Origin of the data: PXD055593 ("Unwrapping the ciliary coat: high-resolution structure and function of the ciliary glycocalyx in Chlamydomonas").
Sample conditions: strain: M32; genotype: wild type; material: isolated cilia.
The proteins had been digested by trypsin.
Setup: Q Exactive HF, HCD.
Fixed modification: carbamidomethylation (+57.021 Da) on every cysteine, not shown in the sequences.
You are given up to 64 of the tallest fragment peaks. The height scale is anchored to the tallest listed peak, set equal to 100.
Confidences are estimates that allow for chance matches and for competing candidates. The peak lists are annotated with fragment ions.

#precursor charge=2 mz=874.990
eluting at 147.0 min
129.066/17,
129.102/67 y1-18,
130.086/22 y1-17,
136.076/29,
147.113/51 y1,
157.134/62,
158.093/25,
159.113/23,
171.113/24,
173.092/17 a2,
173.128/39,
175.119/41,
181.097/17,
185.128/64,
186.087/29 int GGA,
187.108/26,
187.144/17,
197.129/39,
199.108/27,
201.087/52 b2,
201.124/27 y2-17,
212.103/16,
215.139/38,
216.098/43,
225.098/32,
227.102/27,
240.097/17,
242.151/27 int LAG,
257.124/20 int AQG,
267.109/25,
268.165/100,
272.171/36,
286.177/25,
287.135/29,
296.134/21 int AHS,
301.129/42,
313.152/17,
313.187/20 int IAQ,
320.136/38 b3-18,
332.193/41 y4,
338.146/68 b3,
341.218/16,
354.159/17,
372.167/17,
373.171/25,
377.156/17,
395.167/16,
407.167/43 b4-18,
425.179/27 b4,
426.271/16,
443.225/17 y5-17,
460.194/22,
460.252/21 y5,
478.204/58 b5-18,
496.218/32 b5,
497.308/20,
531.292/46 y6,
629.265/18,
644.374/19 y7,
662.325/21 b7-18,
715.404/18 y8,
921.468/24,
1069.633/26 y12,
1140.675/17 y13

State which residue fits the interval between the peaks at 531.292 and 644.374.
With a residue mass of 113.084, leucine or isoleucine (L/I) matches the gap of 113.082.

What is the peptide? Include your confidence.
#1 EAHSALAGLALAIAQGGAK, almost certain

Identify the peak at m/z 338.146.
The signal at m/z 338.146 corresponds to b3, namely the first 3 residues (EAH), charge 1+.

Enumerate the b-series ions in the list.
b2, b3, b4 and b5.

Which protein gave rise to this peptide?
AAA+ ATPase domain-containing protein (CHLRE_17g747247v5, A0A2K3CS49), residues 1507 to 1525.